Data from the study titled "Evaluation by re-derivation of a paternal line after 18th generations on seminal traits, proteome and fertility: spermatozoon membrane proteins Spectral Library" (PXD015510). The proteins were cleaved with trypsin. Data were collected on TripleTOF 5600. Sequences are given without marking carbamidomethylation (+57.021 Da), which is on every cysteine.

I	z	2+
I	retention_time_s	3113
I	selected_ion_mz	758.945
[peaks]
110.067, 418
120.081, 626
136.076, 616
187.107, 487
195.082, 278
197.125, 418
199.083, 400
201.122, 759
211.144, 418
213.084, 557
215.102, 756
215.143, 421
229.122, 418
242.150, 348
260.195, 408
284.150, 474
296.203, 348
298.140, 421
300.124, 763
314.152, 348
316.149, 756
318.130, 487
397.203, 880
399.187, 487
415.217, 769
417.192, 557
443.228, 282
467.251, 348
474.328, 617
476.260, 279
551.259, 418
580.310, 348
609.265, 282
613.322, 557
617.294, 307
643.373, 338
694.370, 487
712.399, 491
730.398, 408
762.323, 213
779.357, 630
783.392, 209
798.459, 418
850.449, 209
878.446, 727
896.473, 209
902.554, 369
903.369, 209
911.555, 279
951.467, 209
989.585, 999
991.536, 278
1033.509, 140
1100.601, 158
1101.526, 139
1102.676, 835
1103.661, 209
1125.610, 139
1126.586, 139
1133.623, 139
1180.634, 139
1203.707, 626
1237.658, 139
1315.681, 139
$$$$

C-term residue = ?
Lysine, K.

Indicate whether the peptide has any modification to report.
No modifications to list.

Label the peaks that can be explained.
187.107 -> a2, 215.102 -> b2, 260.195 -> y2, 298.140 -> int DVT-H2O, 316.149 -> int DVT, 318.130 -> int SET, 397.203 -> b4-H2O, 415.217 -> b4, 474.328 -> y4, 902.554 -> y8, 989.585 -> y9, 1102.676 -> y10, 1126.586 -> b11-H2O, 1203.707 -> y11

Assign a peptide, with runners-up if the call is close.
VDVTLSETVVTLLK
Reliability: secure

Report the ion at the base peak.
m/z 989.585: y9, the last 9 residues (SETVVTLLK), charge 1+.

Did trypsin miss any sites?
Zero.

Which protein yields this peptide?
Zonadhesin (ZAN, P57999), residues 670 to 683.

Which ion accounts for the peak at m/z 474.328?
m/z 474.328 is assigned as y4, that is, the last 4 residues (TLLK), charge 1+.